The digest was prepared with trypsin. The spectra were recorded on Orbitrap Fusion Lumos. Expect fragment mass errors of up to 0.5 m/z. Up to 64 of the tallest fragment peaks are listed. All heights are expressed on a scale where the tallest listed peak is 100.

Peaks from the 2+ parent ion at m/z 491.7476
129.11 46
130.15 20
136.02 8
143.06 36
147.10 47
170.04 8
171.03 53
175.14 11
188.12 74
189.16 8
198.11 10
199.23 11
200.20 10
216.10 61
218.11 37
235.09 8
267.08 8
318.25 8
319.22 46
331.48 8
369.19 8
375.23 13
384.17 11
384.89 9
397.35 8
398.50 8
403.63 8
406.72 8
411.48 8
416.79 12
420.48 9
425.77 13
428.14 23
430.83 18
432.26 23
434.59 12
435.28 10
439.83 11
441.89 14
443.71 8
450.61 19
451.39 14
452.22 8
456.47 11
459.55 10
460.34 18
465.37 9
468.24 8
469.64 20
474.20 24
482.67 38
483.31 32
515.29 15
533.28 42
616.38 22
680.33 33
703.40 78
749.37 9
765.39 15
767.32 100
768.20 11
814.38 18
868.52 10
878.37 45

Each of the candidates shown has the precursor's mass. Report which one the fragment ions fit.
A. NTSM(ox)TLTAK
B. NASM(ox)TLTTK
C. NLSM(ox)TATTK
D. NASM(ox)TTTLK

NTSM(ox)TLTAK (A).

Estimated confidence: 99%
Fragment matches:
  129.11 y(1)-18
  147.10 y(1)
  188.12 a(2)
  198.11 b(2)-18
  216.10 b(2)
  218.11 y(2)
  267.08 y(5)^2+
  319.22 y(3)
  384.17 y(7)^2+
  432.26 y(4)
  482.67 precursor-18^2+
  515.29 y(5)-18
  533.28 y(5)
  680.33 y(6)
  749.37 y(7)-18
  765.39 b(7)
  767.32 y(7)
  768.20 y(7) isotope
  868.52 y(8)